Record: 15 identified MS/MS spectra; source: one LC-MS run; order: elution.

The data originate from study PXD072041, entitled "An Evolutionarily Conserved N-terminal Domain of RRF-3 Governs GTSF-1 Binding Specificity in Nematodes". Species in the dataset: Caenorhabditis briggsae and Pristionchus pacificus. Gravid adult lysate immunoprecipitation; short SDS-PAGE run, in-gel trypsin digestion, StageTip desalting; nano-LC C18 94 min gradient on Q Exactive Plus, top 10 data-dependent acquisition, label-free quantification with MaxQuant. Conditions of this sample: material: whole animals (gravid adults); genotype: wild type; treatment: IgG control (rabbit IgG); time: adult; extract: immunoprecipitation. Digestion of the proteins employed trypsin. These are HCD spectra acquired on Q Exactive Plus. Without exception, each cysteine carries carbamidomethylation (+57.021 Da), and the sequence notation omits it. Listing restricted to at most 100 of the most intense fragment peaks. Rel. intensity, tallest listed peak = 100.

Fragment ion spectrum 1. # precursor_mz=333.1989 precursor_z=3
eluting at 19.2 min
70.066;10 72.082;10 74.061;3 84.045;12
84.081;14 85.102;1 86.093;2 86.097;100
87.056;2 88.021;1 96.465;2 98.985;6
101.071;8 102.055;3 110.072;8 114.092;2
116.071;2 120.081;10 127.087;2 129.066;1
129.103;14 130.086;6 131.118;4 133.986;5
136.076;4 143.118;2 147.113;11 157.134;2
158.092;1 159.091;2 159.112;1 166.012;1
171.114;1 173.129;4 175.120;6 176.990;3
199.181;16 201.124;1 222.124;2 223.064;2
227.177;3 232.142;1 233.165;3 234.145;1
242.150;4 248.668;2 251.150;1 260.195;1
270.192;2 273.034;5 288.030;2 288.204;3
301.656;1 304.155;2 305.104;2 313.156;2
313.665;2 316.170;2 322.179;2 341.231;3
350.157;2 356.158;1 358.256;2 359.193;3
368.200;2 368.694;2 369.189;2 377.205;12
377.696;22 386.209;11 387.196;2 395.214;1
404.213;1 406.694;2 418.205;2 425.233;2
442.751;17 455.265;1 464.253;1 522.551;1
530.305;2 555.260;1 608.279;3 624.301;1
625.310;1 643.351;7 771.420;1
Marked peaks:
  147.113 y1
  74.061 y1++
  359.193 y3
  643.351 y5
  322.179 y5++
  771.420 y6
  386.209 y6++
  442.751 y7++
  227.177 b2
  129.103 y1-H2O
  130.086 y1-NH3
  313.665 y5-NH3++
  377.205 y6-H2O++
  377.696 y6-NH3++
  199.181 a2
  242.150 internal LQ
  369.189 internal RPD
  70.066 imm(P)
  84.045 imm(Q-NH3)
  84.081 imm(K-NH3)
  86.097 imm(L/I)
  101.071 imm(Q)
Peptide candidates:
* LLQQRPDK (high)

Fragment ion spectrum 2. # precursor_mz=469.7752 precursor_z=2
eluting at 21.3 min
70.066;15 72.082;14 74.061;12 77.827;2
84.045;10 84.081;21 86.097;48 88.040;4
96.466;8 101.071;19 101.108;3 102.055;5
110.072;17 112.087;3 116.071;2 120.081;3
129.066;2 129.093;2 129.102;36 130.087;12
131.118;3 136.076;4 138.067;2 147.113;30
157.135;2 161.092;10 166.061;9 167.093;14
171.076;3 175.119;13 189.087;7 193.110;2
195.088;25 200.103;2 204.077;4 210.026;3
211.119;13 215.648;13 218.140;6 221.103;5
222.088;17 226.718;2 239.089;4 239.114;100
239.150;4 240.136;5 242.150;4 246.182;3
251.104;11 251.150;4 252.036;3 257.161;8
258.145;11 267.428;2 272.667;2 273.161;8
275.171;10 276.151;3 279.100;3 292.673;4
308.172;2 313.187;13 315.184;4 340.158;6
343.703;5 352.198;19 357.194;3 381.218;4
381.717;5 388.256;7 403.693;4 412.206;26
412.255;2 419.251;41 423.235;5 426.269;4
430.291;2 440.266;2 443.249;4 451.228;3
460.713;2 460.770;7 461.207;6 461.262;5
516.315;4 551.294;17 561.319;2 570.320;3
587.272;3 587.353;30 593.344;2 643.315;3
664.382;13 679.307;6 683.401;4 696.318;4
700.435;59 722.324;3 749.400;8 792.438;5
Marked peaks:
  147.113 y1
  275.171 y2
  388.256 y3
  516.315 y4
  587.353 y5
  700.435 y6
  419.251 y7++
  239.114 b2
  352.198 b3
  423.235 b4
  551.294 b5
  276.151 b5++
  664.382 b6
  792.438 b7
  129.102 y1-H2O
  130.087 y1-NH3
  257.161 y2-H2O
  258.145 y2-NH3
  570.320 y5-NH3
  221.103 b2-H2O
  74.061 a1
  211.119 a2
  460.770 precursor-H2O++
  461.262 precursor-NH3++
  200.103 internal AQ
  242.150 internal QI
  251.150 internal HL
  313.187 internal LAQ
  426.269 internal LAQI
  84.045 imm(Q-NH3)
  84.081 imm(K-NH3)
  86.097 imm(L/I)
  101.071 imm(Q)
  101.108 imm(K)
  110.072 imm(H)
Peptide candidates:
* THLAQIQK (very high)

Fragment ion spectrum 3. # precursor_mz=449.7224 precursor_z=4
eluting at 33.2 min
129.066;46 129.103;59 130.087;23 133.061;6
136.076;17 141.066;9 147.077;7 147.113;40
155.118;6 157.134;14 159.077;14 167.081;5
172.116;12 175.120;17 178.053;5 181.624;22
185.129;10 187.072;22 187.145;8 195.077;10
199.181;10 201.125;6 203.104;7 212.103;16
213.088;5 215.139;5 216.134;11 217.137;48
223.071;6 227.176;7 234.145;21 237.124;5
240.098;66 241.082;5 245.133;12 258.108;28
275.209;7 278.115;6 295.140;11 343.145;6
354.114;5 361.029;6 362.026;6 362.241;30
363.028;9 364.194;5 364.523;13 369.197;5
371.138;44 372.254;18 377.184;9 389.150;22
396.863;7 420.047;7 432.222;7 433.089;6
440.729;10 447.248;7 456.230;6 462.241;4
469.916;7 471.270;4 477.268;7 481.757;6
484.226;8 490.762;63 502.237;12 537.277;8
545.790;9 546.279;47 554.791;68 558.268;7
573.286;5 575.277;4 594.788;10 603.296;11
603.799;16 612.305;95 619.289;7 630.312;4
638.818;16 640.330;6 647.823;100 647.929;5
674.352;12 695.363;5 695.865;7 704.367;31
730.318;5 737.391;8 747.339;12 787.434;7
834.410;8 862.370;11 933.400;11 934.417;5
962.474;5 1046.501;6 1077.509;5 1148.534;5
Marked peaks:
  147.113 y1
  275.209 y2
  362.241 y3
  181.624 y3++
  477.268 y4
  640.330 y5
  737.391 y6
  369.197 y6++
  447.248 y7++
  490.762 y8++
  554.791 y9++
  612.305 y10++
  647.823 y11++
  432.222 y11+++
  704.367 y12++
  469.916 y12+++
  258.108 b2
  389.150 b3
  502.237 b4
  129.103 y1-H2O
  130.087 y1-NH3
  481.757 y8-H2O++
  545.790 y9-H2O++
  546.279 y9-NH3++
  603.296 y10-H2O++
  638.818 y11-H2O++
  695.363 y12-H2O++
  240.098 b2-H2O
  241.082 b2-NH3
  371.138 b3-H2O
  484.226 b4-H2O
  157.134 internal LA-CO
  159.077 internal AD-CO
  185.129 internal LA
  187.072 internal AD
  216.134 internal SK
  217.137 internal ML-CO
  245.133 internal ML
  136.076 imm(Y)
  603.799 y10-H2O++ iso1
  695.865 y12-H2O++ iso1
Peptide candidates:
* EQMLADQSRPYDSKK (very high)

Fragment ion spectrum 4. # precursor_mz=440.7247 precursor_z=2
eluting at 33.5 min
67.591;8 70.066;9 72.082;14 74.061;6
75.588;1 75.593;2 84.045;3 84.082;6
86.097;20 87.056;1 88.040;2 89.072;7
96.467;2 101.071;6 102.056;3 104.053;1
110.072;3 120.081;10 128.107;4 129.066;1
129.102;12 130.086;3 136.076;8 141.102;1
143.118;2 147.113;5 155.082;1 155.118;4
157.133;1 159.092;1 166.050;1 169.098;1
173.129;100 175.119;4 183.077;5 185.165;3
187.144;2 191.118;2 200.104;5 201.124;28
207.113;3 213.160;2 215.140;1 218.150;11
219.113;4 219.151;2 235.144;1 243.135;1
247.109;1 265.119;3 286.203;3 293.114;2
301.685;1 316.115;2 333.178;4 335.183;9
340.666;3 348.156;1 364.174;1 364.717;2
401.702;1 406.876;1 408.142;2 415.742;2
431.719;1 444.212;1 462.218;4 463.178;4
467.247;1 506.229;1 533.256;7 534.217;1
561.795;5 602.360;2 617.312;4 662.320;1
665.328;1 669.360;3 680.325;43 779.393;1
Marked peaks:
  147.113 y1
  218.150 y2
  333.178 y3
  462.218 y4
  533.256 y5
  680.325 y6
  340.666 y6++
  779.393 y7
  201.124 b2
  129.102 y1-H2O
  130.086 y1-NH3
  444.212 y4-H2O
  662.320 y6-H2O
  74.061 a1
  173.129 a2
  431.719 precursor-H2O++
  191.118 internal FA-CO
  219.113 internal FA
  316.115 internal AED
  348.156 internal FAE
  72.082 imm(V)
  84.045 imm(E-H2O)
  84.082 imm(K-NH3)
  88.040 imm(D)
  102.056 imm(E)
  120.081 imm(F)
  219.151 y2 iso1
Peptide candidates:
* TVFAEDAK (very high)

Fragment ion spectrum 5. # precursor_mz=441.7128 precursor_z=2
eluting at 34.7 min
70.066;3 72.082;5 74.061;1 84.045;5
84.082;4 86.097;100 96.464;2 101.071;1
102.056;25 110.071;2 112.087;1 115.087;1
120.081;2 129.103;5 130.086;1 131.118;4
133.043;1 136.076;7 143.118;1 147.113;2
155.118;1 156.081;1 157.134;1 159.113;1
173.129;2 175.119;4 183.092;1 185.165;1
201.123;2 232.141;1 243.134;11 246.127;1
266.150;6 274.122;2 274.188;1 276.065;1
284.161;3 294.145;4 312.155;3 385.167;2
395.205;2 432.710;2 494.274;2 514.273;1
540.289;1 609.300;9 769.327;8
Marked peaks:
  175.119 y1
  232.141 y2
  395.205 y3
  494.274 y4
  609.300 y5
  769.327 y6
  385.167 y6++
  274.122 b2
  246.127 a2
  432.710 precursor-H2O++
  276.065 internal CD
  72.082 imm(V)
  86.097 imm(L/I)
  112.087 imm(R-NH3)
  133.043 imm(C(cam))
  136.076 imm(Y)
Peptide candidates:
* ICDVYGR (very high)

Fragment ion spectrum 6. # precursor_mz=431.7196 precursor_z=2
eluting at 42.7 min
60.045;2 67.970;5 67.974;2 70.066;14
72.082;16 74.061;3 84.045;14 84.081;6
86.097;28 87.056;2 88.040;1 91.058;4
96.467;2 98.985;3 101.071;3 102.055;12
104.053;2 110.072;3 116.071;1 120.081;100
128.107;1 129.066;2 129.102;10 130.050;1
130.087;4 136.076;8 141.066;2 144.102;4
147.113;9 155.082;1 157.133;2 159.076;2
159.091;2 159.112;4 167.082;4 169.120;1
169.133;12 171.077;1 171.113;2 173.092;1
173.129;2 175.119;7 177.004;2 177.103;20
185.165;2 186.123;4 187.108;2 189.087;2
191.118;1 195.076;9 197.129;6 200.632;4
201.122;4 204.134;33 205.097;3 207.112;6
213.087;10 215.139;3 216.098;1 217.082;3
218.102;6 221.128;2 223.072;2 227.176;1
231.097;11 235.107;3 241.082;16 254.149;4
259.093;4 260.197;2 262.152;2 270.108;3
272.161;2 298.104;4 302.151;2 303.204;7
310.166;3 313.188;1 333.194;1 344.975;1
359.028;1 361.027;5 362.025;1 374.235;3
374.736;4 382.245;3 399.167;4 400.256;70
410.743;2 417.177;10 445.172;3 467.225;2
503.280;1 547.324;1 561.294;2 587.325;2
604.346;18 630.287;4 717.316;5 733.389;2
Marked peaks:
  147.113 y1
  204.134 y2
  303.204 y3
  400.256 y4
  200.632 y4++
  547.324 y5
  604.346 y6
  733.389 y7
  259.093 b2
  129.102 y1-H2O
  130.087 y1-NH3
  186.123 y2-H2O
  187.108 y2-NH3
  382.245 y4-H2O
  587.325 y6-NH3
  241.082 b2-H2O
  298.104 b3-H2O
  445.172 b4-H2O
  102.055 a1
  231.097 a2
  169.133 internal PV-CO
  177.103 internal GF-CO
  197.129 internal PV
  205.097 internal GF
  254.149 internal PVG
  302.151 internal GFP
  70.066 imm(P)
  72.082 imm(V)
  84.045 imm(E-H2O)
  84.081 imm(K-NH3)
  120.081 imm(F)
Peptide candidates:
* EEGFPVGK (very high)

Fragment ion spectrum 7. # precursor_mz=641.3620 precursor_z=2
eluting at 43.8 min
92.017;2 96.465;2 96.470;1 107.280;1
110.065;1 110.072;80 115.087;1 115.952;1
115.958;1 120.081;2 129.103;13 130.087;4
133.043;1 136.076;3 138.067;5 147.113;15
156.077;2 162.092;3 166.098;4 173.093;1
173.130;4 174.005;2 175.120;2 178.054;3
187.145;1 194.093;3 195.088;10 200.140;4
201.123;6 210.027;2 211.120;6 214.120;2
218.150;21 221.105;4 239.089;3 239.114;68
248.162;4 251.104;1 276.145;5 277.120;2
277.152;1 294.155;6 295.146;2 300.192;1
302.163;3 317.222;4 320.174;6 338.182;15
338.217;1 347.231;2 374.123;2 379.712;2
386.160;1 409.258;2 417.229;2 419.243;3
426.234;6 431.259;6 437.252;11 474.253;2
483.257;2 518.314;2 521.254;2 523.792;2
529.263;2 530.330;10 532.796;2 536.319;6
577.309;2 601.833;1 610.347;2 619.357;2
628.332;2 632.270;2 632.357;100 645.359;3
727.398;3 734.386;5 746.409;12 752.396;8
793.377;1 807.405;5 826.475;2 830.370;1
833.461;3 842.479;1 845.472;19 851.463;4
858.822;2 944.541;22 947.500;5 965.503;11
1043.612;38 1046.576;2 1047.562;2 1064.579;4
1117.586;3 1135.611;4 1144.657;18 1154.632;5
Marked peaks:
  147.113 y1
  218.150 y2
  317.222 y3
  431.259 y4
  530.330 y5
  645.359 y6
  746.409 y7
  845.472 y8
  944.541 y9
  1043.612 y10
  1144.657 y11
  239.114 b2
  338.182 b3
  437.252 b4
  536.319 b5
  752.396 b7
  851.463 b8
  426.234 b8++
  965.503 b9
  483.257 b9++
  1064.579 b10
  532.796 b10++
  1135.611 b11
  129.103 y1-H2O
  130.087 y1-NH3
  200.140 y2-H2O
  201.123 y2-NH3
  300.192 y3-NH3
  628.332 y6-NH3
  221.105 b2-H2O
  320.174 b3-H2O
  419.243 b4-H2O
  518.314 b5-H2O
  619.357 b6-H2O
  734.386 b7-H2O
  833.461 b8-H2O
  417.229 b8-H2O++
  947.500 b9-H2O
  474.253 b9-H2O++
  211.120 a2
  409.258 a4
  632.357 precursor-H2O++
  214.120 internal VN
  110.072 imm(H)
Peptide candidates:
* HTVVVTDVNVAK (very high)

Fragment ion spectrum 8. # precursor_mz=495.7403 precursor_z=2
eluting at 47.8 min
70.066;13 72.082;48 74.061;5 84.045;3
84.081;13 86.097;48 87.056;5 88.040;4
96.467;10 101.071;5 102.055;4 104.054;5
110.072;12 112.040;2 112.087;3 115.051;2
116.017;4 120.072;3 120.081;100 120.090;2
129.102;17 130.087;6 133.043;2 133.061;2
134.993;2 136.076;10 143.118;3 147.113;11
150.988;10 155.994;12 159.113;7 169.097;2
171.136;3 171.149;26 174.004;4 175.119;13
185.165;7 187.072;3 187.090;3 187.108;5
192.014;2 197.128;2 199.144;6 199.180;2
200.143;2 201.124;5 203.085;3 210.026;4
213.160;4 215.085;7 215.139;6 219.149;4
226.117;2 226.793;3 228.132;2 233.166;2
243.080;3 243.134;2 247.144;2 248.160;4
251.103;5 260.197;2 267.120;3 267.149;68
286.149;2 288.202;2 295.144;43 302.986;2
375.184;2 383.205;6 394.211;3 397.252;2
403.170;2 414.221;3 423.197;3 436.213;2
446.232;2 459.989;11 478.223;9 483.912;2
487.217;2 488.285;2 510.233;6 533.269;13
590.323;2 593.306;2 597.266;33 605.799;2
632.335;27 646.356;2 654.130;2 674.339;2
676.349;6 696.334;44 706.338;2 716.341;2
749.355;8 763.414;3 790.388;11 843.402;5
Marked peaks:
  175.119 y1
  423.197 y3
  510.233 y4
  597.266 y5
  696.334 y6
  843.402 y7
  295.144 b2
  394.211 b3
  446.232 y4-CH4SO
  533.269 y5-CH4SO
  632.335 y6-CH4SO
  267.149 a2
  159.113 internal VS-CO
  169.097 internal VS-H2O
  187.108 internal VS
  219.149 internal FV-CO
  247.144 internal FV
  72.082 imm(V)
  74.061 imm(T)
  104.054 imm(M)
  112.087 imm(R-NH3)
  120.081 imm(F)
Peptide candidates:
* FFVSSTM[+15.9949]R (very high)

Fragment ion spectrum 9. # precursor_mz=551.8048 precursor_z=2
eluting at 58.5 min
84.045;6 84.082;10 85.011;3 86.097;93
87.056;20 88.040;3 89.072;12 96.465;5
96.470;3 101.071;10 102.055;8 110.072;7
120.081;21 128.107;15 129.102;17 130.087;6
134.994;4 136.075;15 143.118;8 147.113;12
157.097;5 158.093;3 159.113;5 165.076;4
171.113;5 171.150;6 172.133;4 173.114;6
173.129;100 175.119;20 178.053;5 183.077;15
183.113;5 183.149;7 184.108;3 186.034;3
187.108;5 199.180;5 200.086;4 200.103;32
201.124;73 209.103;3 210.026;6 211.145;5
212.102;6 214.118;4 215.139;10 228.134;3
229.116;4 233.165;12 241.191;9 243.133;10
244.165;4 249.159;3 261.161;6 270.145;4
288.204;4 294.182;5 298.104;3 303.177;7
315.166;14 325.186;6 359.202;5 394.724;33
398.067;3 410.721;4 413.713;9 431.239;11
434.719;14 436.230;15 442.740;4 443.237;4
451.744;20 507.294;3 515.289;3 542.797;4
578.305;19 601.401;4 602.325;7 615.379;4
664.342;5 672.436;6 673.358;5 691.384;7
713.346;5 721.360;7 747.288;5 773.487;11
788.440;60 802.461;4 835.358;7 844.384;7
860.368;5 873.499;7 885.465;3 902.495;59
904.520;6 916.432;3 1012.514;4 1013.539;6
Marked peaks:
  175.119 y1
  303.177 y2
  431.239 y3
  578.305 y4
  691.384 y5
  788.440 y6
  394.724 y6++
  902.495 y7
  451.744 y7++
  201.124 b2
  315.166 b3
  158.093 y1-NH3
  885.465 y7-NH3
  443.237 y7-NH3++
  183.113 b2-H2O
  507.294 b5-H2O
  173.129 a2
  542.797 precursor-H2O++
  183.149 internal PL-CO
  184.108 internal NP-CO
  211.145 internal PL
  212.102 internal NP
  214.118 internal VN
  233.165 internal LF-CO
  261.161 internal LF
  325.186 internal NPL
  84.045 imm(Q-NH3)
  86.097 imm(L/I)
  87.056 imm(N)
  101.071 imm(Q)
  120.081 imm(F)
Peptide candidates:
* TVNPLFQQR (very high)

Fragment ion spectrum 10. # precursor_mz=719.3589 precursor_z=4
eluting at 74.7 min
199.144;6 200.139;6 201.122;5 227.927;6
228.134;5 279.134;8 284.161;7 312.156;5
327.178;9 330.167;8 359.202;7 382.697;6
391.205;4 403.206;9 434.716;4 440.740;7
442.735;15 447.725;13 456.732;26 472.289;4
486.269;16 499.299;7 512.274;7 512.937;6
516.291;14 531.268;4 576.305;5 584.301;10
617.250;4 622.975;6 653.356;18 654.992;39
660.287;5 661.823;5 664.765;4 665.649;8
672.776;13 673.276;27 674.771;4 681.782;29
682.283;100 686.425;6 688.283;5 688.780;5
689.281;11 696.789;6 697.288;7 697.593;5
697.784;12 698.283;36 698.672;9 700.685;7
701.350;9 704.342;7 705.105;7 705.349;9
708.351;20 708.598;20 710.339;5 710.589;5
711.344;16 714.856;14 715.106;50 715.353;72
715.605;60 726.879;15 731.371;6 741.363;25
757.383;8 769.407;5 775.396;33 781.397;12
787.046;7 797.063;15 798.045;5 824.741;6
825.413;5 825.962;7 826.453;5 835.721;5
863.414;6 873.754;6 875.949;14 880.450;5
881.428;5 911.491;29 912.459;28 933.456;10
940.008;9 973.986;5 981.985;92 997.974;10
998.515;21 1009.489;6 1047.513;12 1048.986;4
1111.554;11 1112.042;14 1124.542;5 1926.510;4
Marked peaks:
  403.206 y3
  516.291 y4
  653.356 y5
  327.178 y5++
  781.397 y6
  391.205 y6++
  440.740 y7++
  512.937 y12+++
  875.949 y14++
  584.301 y14+++
  981.985 y16++
  654.992 y16+++
  700.685 y17+++
  797.063 y20+++
  486.269 b4
  775.396 b7
  912.459 b8
  456.732 b8++
  1009.489 b9
  1124.542 b10
  933.456 b16++
  997.974 b17++
  665.649 b17+++
  1047.513 b18++
  698.672 b18+++
  1111.554 b19++
  741.363 b19+++
  787.046 b20+++
  824.741 b21+++
  382.697 y6-NH3++
  757.383 b7-H2O
  447.725 b8-H2O++
  714.856 precursor-H2O++++
  715.106 precursor-NH3++++
  200.139 internal VQ-CO
  228.134 internal VQ
  312.156 internal PDV
  330.167 internal LDT
  715.353 precursor-NH3++++ iso1
  715.605 precursor-NH3++++ iso2
Peptide candidates:
* TRLDTSTHPDVDRLEEEVQHLNNR (very high)

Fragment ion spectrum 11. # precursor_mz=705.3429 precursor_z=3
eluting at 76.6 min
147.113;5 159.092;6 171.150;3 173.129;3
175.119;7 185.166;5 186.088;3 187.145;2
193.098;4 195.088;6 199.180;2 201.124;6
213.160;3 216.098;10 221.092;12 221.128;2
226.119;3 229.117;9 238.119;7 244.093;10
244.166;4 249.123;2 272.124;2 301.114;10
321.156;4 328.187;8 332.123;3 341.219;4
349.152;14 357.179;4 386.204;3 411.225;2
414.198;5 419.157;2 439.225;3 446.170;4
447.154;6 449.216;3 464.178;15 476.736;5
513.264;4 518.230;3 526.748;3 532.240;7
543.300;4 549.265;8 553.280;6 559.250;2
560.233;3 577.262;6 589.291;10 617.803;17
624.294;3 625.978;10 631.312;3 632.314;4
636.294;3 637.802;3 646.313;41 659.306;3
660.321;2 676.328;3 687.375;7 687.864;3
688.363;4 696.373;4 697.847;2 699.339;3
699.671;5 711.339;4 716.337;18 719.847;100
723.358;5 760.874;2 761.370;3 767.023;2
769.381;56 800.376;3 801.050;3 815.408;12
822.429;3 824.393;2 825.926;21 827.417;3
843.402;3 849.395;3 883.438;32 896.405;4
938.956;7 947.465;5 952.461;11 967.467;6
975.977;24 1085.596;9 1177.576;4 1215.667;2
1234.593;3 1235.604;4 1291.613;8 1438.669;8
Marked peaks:
  175.119 y1
  716.337 y5
  815.408 y6
  952.461 y7
  476.736 y7++
  1177.576 y9
  589.291 y9++
  1234.593 y10
  617.803 y10++
  1291.613 y11
  646.313 y11++
  719.847 y12++
  769.381 y13++
  825.926 y14++
  883.438 y15++
  947.465 y16++
  975.977 y17++
  221.092 b2
  349.152 b3
  464.178 b4
  577.262 b5
  676.328 b6
  637.802 y11-NH3++
  711.339 y12-NH3++
  760.874 y13-NH3++
  938.956 y16-NH3++
  967.467 y17-NH3++
  332.123 b3-NH3
  446.170 b4-H2O
  447.154 b4-NH3
  559.250 b5-H2O
  560.233 b5-NH3
  659.306 b6-NH3
  193.098 a2
  321.156 a3
  549.265 a5
  699.339 precursor-H2O+++
  699.671 precursor-NH3+++
  185.166 internal LV-CO
  186.088 internal GQ
  201.124 internal DL-CO
  213.160 internal LV
  216.098 internal NT
  226.119 internal PQ
  229.117 internal DL
  244.093 internal QD
  301.114 internal GQD
  328.187 internal DLV
  357.179 internal QDL
  414.198 internal GQDL
  761.370 y13-NH3++ iso1
  1235.604 y10 iso1
Peptide candidates:
* YGQDLVFGGPQHVYNTYR (very high)

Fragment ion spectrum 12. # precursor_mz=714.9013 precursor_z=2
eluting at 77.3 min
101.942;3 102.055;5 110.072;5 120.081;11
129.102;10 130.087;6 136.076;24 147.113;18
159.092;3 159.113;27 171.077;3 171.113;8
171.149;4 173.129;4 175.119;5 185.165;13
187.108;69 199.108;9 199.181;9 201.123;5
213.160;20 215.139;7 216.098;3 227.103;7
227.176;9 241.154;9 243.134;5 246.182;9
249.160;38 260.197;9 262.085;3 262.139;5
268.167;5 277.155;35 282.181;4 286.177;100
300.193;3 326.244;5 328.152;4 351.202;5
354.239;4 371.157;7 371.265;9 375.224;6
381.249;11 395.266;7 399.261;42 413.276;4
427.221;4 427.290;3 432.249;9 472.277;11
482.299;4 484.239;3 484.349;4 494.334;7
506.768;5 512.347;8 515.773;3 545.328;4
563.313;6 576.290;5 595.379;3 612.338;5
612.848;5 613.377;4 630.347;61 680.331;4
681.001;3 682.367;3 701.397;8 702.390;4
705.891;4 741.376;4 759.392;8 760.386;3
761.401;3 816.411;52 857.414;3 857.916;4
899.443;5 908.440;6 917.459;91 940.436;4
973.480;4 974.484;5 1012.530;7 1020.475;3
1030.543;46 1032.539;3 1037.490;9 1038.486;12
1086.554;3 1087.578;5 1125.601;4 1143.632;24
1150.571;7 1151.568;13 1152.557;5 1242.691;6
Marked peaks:
  147.113 y1
  260.197 y2
  375.224 y3
  630.347 y6
  759.392 y7
  816.411 y8
  917.459 y9
  1030.543 y10
  515.773 y10++
  1143.632 y11
  1242.691 y12
  187.108 b2
  286.177 b3
  399.261 b4
  512.347 b5
  129.102 y1-H2O
  130.087 y1-NH3
  612.338 y6-H2O
  741.376 y7-H2O
  899.443 y9-H2O
  1012.530 y10-H2O
  506.768 y10-H2O++
  563.313 y11-H2O++
  612.848 y12-H2O++
  268.167 b3-H2O
  381.249 b4-H2O
  494.334 b5-H2O
  595.379 b6-H2O
  159.113 a2
  371.265 a4
  484.349 a5
  705.891 precursor-H2O++
  185.165 internal VL-CO
  199.108 internal EP-CO
  199.181 internal LL-CO
  213.160 internal VL
  215.139 internal LT
  227.103 internal EP
  227.176 internal LL
  326.244 internal VLL
  371.157 internal PGTD
  427.290 internal VLLT
  484.239 internal PGTDL
  102.055 imm(E)
Peptide candidates:
* SVVLLTGEPGTDLK (very high)

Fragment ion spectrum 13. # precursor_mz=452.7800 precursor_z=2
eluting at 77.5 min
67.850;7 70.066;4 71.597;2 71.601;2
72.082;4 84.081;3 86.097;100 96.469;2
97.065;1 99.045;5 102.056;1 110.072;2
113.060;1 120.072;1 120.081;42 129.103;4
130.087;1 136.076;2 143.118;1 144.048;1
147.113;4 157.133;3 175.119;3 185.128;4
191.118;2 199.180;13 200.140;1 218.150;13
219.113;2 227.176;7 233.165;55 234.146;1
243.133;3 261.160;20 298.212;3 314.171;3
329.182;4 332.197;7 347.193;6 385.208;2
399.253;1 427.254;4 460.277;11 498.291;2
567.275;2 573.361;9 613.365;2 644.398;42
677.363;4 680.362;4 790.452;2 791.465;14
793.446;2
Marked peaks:
  147.113 y1
  218.150 y2
  347.193 y3
  460.277 y4
  573.361 y5
  644.398 y6
  791.465 y7
  261.160 b2
  332.197 b3
  129.103 y1-H2O
  130.087 y1-NH3
  200.140 y2-H2O
  329.182 y3-H2O
  233.165 a2
  157.133 internal AI-CO
  185.128 internal AI
  191.118 internal FA-CO
  199.180 internal II-CO
  219.113 internal FA
  227.176 internal II
  243.133 internal IE
  298.212 internal AII
  314.171 internal IEA
  427.254 internal AIIE
  84.081 imm(K-NH3)
  86.097 imm(L/I)
  102.056 imm(E)
  120.081 imm(F)
Peptide candidates:
* LFAIIEAK (very high)

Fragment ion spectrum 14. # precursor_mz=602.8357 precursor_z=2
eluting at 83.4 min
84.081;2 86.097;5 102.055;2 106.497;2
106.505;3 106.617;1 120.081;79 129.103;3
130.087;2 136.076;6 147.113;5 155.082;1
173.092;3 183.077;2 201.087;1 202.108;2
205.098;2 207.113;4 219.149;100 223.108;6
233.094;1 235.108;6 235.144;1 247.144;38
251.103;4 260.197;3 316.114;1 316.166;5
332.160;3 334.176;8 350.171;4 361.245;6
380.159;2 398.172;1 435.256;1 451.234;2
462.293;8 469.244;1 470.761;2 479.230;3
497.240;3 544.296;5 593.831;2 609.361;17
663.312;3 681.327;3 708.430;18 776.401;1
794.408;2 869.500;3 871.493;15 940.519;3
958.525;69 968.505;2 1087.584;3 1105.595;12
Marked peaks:
  147.113 y1
  260.197 y2
  361.245 y3
  462.293 y4
  609.361 y5
  708.430 y6
  871.493 y7
  958.525 y8
  1105.595 y9
  247.144 b2
  334.176 b3
  497.240 b4
  129.103 y1-H2O
  130.087 y1-NH3
  940.519 y8-H2O
  470.761 y8-H2O++
  1087.584 y9-H2O
  544.296 y9-H2O++
  316.166 b3-H2O
  479.230 b4-H2O
  219.149 a2
  469.244 a4
  593.831 precursor-H2O++
  207.113 internal FS-CO
  223.108 internal SY-CO
  233.094 internal SY-H2O
  235.108 internal FS
  251.103 internal SY
  332.160 internal SYV-H2O
  350.171 internal SYV
  380.159 internal FSY-H2O
  398.172 internal FSY
  84.081 imm(K-NH3)
  86.097 imm(L/I)
  120.081 imm(F)
  136.076 imm(Y)
Peptide candidates:
* VFSYVFTTLK (very high)

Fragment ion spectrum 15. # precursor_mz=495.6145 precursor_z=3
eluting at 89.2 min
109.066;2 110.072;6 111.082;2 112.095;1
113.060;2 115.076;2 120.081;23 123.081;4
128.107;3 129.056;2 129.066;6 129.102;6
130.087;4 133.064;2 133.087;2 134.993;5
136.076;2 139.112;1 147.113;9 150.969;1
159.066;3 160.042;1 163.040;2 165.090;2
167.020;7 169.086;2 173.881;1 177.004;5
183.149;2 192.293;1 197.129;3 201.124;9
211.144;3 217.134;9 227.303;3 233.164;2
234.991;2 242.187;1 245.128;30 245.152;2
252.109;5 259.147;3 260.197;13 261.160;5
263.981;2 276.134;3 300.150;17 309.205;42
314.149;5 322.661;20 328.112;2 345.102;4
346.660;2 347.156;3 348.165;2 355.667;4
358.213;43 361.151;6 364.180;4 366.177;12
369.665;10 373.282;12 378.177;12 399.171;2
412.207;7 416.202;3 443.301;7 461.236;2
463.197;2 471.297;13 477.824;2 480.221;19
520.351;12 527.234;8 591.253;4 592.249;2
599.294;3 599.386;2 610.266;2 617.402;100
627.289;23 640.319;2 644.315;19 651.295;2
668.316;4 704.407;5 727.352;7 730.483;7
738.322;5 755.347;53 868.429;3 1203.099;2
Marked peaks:
  147.113 y1
  260.197 y2
  373.282 y3
  520.351 y4
  617.402 y5
  309.205 y5++
  730.483 y6
  366.177 b3
  480.221 b4
  627.289 b5
  314.149 b5++
  755.347 b6
  378.177 b6++
  868.429 b7
  129.102 y1-H2O
  130.087 y1-NH3
  242.187 y2-H2O
  348.165 b3-H2O
  463.197 b4-NH3
  610.266 b5-NH3
  738.322 b6-NH3
  369.665 b6-NH3++
  201.124 a2
  599.294 a5
  727.352 a6
  183.149 internal IP-CO
  211.144 internal IP
  217.134 internal PF-CO
  233.164 internal FL-CO
  245.128 internal PF
  252.109 internal HN
  261.160 internal FL
  276.134 internal FQ
  358.213 internal IPF
  471.297 internal IPFL
  527.234 internal HNFQ
  110.072 imm(H)
  120.081 imm(F)
Peptide candidates:
* DIHNFQIPFLLK (very high)